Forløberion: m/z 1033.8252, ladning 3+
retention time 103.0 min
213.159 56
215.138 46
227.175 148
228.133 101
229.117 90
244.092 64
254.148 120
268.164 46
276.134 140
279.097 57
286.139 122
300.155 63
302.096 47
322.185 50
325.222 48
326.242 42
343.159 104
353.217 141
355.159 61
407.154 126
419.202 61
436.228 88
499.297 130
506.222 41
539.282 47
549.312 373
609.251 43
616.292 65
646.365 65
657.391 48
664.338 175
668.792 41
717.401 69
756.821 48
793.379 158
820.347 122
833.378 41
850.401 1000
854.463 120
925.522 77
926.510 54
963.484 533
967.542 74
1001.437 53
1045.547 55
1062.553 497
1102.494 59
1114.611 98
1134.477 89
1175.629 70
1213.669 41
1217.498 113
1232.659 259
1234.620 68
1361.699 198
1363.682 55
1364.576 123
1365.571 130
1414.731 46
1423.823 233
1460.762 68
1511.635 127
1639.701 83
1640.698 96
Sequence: YDQVDATHATDFFQVEGIVLGEDINFR 0.99
Chemical formula: C139H203N35O46 | Calculated mass: 3098.4621 Da | Precursor error: -2.7 ppm | Explained intensity: 71% | Bonds covered: 18 of 26 | Protein match: Phenylalanine--tRNA ligase alpha subunit (pheS, A0A0K2G826) | Position in protein: 390-416 | Measured neutral mass: 3098.454 Da
Ions assigned:
m/z 213.159: int(IV)
m/z 228.133: int(QV)
m/z 229.117: int(VE)
m/z 244.092: int(DQ)
m/z 276.134: int(FQ)
m/z 279.097: b2
m/z 286.139: int(VDA)
m/z 300.155: int(EGI)
m/z 302.096: int(GED)
m/z 322.185: y2
m/z 326.242: int(IVL)
m/z 343.159: int(DQV)
m/z 407.154: b3
m/z 419.202: y3-NH3
m/z 436.228: y3
m/z 506.222: b4
m/z 549.312: y4
m/z 609.251: b11 2+
m/z 664.338: y5
m/z 793.379: y6
m/z 820.347: b14 2+
m/z 833.378: y7-NH3
m/z 850.401: y7
m/z 963.484: y8
m/z 1062.553: y9
m/z 1175.629: y10
m/z 1217.498: b11
m/z 1232.659: y11
m/z 1361.699: y12
m/z 1364.576: b12
m/z 1365.571: b12 isotope
m/z 1460.762: y13
m/z 1511.635: b13
m/z 1639.701: b14
m/z 1640.698: b14 isotope

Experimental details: The sample under study is from Nitrospira moscoviensis. Enzymatic digestion was performed using trypsin. Instrument for these spectra: Q Exactive.